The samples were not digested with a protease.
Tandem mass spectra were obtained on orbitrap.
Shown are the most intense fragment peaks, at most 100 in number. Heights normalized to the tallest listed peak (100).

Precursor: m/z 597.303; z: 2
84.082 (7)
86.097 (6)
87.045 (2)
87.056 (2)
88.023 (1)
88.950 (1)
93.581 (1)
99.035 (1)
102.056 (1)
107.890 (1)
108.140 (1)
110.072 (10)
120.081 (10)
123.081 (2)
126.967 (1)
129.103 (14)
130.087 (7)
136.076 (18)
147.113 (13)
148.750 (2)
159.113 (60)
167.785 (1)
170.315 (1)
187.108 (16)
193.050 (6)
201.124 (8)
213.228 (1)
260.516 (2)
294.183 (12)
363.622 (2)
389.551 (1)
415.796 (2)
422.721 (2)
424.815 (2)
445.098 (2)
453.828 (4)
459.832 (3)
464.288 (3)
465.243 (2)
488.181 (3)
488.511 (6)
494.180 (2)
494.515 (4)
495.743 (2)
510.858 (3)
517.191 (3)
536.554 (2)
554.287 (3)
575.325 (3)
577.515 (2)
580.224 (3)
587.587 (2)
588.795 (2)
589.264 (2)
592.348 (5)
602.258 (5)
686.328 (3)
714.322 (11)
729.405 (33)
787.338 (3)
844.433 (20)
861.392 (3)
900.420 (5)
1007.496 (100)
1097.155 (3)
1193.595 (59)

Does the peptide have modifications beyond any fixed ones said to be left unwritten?
No, none to report.

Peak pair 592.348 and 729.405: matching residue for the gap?
That is a gap of 137.057, so it matches histidine (H) (residue mass 137.059).

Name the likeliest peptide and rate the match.
SVYDHQGIFK (99%)

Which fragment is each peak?
y1: 147.113
y2: 294.183
y4: 464.288
y5: 592.348
y6: 729.405
y7: 844.433
y7²⁺: 422.721
y8: 1007.496
b2: 187.108
b5: 602.258
b7: 787.338
b8: 900.420
y1-H2O: 129.103
y1-NH3: 130.087
y5-NH3: 575.325
y8-NH3²⁺: 495.743
a2: 159.113
parent-NH3²⁺: 588.795
parent: 1193.595
K-NH3 immonium: 84.082
L/I immonium: 86.097
H immonium: 110.072
F immonium: 120.081
Y immonium: 136.076